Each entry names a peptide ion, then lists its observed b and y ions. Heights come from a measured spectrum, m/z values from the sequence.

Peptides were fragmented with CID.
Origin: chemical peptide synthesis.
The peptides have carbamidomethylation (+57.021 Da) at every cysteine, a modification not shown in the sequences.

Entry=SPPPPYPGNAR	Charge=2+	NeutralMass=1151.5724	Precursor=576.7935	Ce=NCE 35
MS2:
(185.092 200) (b2) / (282.145 200) (b3) / (387.698 200) (y7^2) / (436.225 800) (y8^2) /
(484.751 9999) (y9^2) / (514.273 300) (y5) / (533.277 600) (y10^2) / (774.389 500) (y7) /
(871.442 900) (y8) / (968.495 1600) (y9)

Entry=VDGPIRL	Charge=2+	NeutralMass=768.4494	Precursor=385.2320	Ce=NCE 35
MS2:
(132.102 800) (y1) / (215.103 4599) (b2) / (249.674 200) (y4^2) / (272.124 900) (b3) /
(278.184 900) (y5^2) / (288.203 1800) (y2) / (319.685 600) (b6^2) / (335.698 200) (y6^2) /
(401.287 300) (y3) / (482.261 400) (b5) / (498.340 1000) (y4) / (555.361 9999) (y5) /
(638.362 600) (b6) / (670.388 1700) (y6)

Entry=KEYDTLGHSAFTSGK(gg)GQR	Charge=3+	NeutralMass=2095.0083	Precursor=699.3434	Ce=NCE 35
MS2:
(258.145 800) (b2) / (268.621 300) (b4^2) / (303.178 500) (y2) / (330.183 500) (y5^2) /
(360.199 2500) (y3) / (373.699 400) (y6^2) / (375.687 600) (b6^2) / (404.198 100) (b7^2) /
(421.208 400) (b3) / (424.223 800) (y7^2) / (472.727 2700) (b8^2) / (497.757 800) (y8^2) /
(516.243 3401) (b9^2) / (533.275 500) (y9^2) / (536.235 2800) (b4) / (551.762 4399) (b10^2) /
(576.791 1700) (y10^2) / (602.337 5000) (y4) / (625.296 7099) (b11^2) / (637.283 1100) (b5) /
(645.321 1999) (y11^2) / (659.358 6298) (y5) / (673.832 1600) (y12^2) / (675.820 6000) (b12^2) /
(719.336 1800) (b13^2) / (730.374 1200) (y13^2) / (746.390 6699) (y6) / (747.847 4099) (b14^2) /
(750.367 900) (b6) / (780.898 4199) (y14^2) / (807.388 1400) (b7) / (838.411 1700) (y15^2) /
(847.438 7699) (y7) / (868.916 3000) (b15^2) / (897.426 1200) (b16^2) / (919.943 9999) (y16^2) /
(944.447 1700) (b8) / (961.456 1700) (b17^2) / (984.464 7900) (y17^2) / (994.506 4499) (y8) /
(1031.479 800) (b9) / (1065.544 2700) (y9) / (1102.516 600) (b10) / (1152.576 1899) (y10) /
(1249.585 300) (b11) / (1346.656 200) (y12)

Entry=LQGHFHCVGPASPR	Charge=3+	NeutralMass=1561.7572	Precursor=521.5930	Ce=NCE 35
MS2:
(175.119 100) (y1) / (242.150 700) (b2) / (264.150 1100) (y5^2) / (272.172 400) (y2) /
(292.661 300) (y6^2) / (299.171 100) (b3) / (342.195 300) (y7^2) / (359.204 600) (y3) /
(360.682 400) (b6^2) / (422.211 1000) (y8^2) / (430.241 800) (y4) / (436.230 500) (b4) /
(440.698 2500) (b7^2) / (490.232 4299) (b8^2) / (490.740 3401) (y9^2) / (527.294 2199) (y5) /
(564.274 1100) (y10^2) / (567.269 300) (b10^2) / (583.299 200) (b5) / (584.315 7699) (y6) /
(602.788 200) (b11^2) / (632.804 800) (y11^2) / (646.304 300) (b12^2) / (661.315 9999) (y12^2) /
(683.383 1500) (y7) / (720.358 900) (b6) / (725.344 500) (y13^2) / (843.414 500) (y8) /
(880.388 200) (b7) / (979.457 200) (b8) / (980.473 300) (y9) / (1036.478 400) (b9)

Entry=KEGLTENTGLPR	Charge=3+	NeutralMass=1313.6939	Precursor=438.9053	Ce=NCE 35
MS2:
(175.119 476) (y1) / (258.145 476) (b2) / (272.172 9999) (y2) / (329.188 1904) (y6^2) /
(329.674 1428) (b6^2) / (385.256 4284) (y3) / (386.695 2380) (b7^2) / (442.277 9047) (y4) /
(444.233 952) (y8^2) / (465.730 1428) (b9^2) / (522.272 1904) (b10^2) / (529.298 2380) (b5) /
(543.325 1904) (y5) / (657.368 952) (y6) / (658.341 6191) (b6) / (772.384 3332) (b7)

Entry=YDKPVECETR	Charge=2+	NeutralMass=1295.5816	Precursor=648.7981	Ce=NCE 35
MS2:
(276.167 300) (y2) / (407.193 300) (b3) / (445.705 400) (y7^2) / (504.245 100) (b4) /
(509.753 4699) (y8^2) / (565.240 700) (y4) / (567.266 200) (y9^2) / (603.314 600) (b5) /
(694.282 700) (y5) / (732.356 300) (b6) / (793.351 500) (y6) / (890.404 9999) (y7) /
(892.387 300) (b7) / (1018.499 100) (y8) / (1021.430 300) (b8) / (1122.477 200) (b9)